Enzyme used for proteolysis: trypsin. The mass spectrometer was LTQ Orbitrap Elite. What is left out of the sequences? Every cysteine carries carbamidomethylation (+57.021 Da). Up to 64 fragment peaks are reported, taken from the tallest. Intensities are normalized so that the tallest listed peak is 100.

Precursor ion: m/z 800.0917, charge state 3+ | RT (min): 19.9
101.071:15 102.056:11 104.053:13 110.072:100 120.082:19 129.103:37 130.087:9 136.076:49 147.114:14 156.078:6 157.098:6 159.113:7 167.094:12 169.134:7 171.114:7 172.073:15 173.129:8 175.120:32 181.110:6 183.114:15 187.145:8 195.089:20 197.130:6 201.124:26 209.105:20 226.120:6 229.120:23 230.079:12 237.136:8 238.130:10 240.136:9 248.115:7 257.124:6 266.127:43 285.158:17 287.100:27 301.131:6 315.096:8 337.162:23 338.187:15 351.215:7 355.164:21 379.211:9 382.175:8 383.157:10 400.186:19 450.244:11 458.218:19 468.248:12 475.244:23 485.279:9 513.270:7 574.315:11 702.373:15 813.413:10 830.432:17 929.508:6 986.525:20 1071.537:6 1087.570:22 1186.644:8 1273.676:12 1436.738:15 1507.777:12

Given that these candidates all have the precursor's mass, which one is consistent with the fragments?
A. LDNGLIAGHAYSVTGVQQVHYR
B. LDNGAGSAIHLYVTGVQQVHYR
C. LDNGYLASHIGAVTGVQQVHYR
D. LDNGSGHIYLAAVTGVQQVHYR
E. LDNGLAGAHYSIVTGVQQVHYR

Candidate A.

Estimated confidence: 0.99
Marked peaks: y(1) = 175.120, y(2) = 338.187, y(3) = 475.244, y(4) = 574.315, y(5) = 702.373, y(6) = 830.432, y(7) = 929.508, y(8) = 986.525, y(9) = 1087.570, y(10) = 1186.644, y(11) = 1273.676, y(12) = 1436.738, y(13) = 1507.777, b(2) = 229.120, b(4) = 400.186, b(5) = 513.270, y(3)-NH3 = 458.218, y(6)-NH3 = 813.413, b(4)-H2O = 382.175, b(4)-NH3 = 383.157, a(2) = 201.124, a(5) = 485.279, int GV-CO = 129.103, int GV = 157.098, int GH-CO = 167.094, int GL = 171.114, int NG = 172.073, int HA-CO = 181.110, int GH = 195.089, int HA = 209.105, int DN = 230.079, int VH = 237.136, int QQ = 257.124, int AGH = 266.127, int NGL = 285.158, int DNG = 287.100, int HY = 301.131, int AGHA = 337.162, int IAGH = 379.211, Imm-Q = 101.071, Imm-H = 110.072, Imm-Y = 136.076